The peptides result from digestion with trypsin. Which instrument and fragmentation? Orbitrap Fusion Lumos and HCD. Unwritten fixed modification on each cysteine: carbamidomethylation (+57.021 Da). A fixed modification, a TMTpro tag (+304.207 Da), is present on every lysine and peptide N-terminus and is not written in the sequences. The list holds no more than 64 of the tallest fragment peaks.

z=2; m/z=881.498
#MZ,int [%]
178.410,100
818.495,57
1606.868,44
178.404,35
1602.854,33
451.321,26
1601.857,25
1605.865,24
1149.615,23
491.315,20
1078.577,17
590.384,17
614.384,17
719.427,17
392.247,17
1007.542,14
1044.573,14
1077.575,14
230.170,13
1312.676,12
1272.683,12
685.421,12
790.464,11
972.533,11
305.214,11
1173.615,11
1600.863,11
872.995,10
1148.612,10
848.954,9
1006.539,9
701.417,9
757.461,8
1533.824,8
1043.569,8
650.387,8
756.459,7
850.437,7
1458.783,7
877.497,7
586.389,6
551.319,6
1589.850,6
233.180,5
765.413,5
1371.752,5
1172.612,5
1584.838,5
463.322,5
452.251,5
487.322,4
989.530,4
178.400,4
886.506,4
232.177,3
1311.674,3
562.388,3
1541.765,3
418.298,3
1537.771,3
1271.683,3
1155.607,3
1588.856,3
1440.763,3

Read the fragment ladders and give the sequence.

The neutral mass calculated from the precursor m/z 881.498 and charge 2+ is 1760.981 Da.

Stepping through the y ions from the C-terminus, beginning from water plus a proton (19.018):
y1 451.321: +432.303 = K(+304.21)
y2 614.384: +163.063 = Y
y3 685.421: +71.037 = A
y4 756.459: +71.038 = A
y6 972.533: +216.074 = a gap that may be D + T, or E + S (this step gives no order)
y7 1043.569: +71.036 = A
y8 1172.612: +129.043 = E
y9 1271.683: +99.071 = V
Remainder from the last y ion to MH+: 490.31 = a gap that may be W, or S + V, after taking off the terminal +304.21 (this step gives no order)

b series from the N-terminal end, starting value H+ (1.007):
b1 392.247: +391.240 = S with the terminal +304.21
b2 491.315: +99.068 = V
b3 590.384: +99.069 = V
b4 719.427: +129.043 = E
b5 790.464: +71.037 = A
b6 877.497: +87.033 = S
b7 1006.539: +129.042 = E
b8 1077.575: +71.036 = A
b9 1148.612: +71.037 = A
b10 1311.674: +163.062 = Y
The gap from the last b ion to the whole peptide (MH+, less water) is 432.30, which corresponds to K(+304.21)

SVVEASEAAYK, calculated mass 1760.981 Da, is the peptide that was matched.

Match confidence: 99%
Ion assignments: y1 451.321 | b2 491.315 | b8 iso1 1078.577 | b3 590.384 | y2 614.384 | b4 719.427 | b1 392.247 | b8 1077.575 | y3 685.421 | b5 790.464 | y6 972.533 | cleaved tag 305.214 | b9 1148.612 | b7 1006.539 | b4-H2O 701.417 | y7 1043.569 | y4 756.459 | b6 877.497 | y8 1172.612 | a2 463.322 | b10 1311.674 | a3 562.388 | y9 1271.683